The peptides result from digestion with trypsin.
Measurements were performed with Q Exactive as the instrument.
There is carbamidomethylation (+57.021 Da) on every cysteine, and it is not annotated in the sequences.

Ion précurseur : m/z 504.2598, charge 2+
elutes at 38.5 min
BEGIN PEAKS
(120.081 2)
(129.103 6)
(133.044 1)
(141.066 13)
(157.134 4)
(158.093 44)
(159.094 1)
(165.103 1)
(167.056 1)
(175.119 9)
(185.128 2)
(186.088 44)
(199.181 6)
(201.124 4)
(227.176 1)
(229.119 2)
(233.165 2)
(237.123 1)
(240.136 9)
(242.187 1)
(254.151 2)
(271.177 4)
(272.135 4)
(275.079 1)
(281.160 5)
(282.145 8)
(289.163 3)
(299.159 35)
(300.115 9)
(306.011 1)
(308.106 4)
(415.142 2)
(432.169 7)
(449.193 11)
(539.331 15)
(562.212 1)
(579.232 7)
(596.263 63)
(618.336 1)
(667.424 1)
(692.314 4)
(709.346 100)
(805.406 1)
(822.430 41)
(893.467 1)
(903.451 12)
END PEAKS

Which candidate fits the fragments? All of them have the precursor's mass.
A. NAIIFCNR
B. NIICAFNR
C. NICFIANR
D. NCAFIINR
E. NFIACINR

A

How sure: 99%
Peak identities: imm F = 120.081, imm C(cam) = 133.044, AI-CO internal = 157.134, a2 = 158.093, y1 = 175.119, AI internal = 185.128, b2 = 186.088, II-CO internal = 199.181, II internal = 227.176, a3 = 271.177, y2-NH3 = 272.135, CN internal = 275.079, b3-H2O = 281.160, b3-NH3 = 282.145, y2 = 289.163, FC internal = 308.106, y3-NH3 = 432.169, y3 = 449.193, y4-NH3 = 579.232, y4 = 596.263, y5-NH3 = 692.314, y5 = 709.346, y6-NH3 = 805.406, y6 = 822.430, y7 = 893.467